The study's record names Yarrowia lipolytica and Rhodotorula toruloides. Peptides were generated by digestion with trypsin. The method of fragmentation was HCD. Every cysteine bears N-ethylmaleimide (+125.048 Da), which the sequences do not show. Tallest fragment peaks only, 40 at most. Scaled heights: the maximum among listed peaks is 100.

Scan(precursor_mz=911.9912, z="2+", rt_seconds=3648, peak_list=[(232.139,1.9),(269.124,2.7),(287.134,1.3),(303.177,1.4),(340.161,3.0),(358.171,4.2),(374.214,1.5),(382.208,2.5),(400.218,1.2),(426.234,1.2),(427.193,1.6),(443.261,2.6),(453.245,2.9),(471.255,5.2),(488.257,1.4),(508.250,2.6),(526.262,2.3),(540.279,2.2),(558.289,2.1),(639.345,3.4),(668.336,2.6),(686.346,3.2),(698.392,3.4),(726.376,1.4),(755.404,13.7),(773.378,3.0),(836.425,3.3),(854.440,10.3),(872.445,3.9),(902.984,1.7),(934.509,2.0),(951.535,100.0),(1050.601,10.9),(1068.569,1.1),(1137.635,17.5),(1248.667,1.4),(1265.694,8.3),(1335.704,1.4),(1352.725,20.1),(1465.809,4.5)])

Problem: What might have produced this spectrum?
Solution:
  AGASALSQSVPVGPLNAAGR - confident, 99%

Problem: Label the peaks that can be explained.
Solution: 951.535 y10, 1352.725 y14, 1137.635 y12, 1050.601 y11, 854.440 b10-H2O, 1265.694 y13, 471.255 b6, 1465.809 y15, 358.171 b5, 872.445 b10, 698.392 y7, 686.346 b8, 340.161 b5-H2O, 773.378 b9, 453.245 b6-H2O, 269.124 b4-H2O, 668.336 b8-H2O, 443.261 a6, 382.208 GPLN internal, 540.279 b7-H2O, 558.289 b7, 934.509 y10-NH3, 232.139 y2, 902.984 precursor-H2O^2, 374.214 y4, 488.257 y5, 1248.667 y13-NH3, 303.177 y3, 287.134 b4, 400.218 ALSQ internal, 1068.569 b12

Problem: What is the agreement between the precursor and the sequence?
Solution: m/z calculated: 911.9921. Resulting error: -1.0 ppm.

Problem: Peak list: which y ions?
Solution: y2, y3, y4, y5, y7, y10, y11, y12, y13, y14 and y15.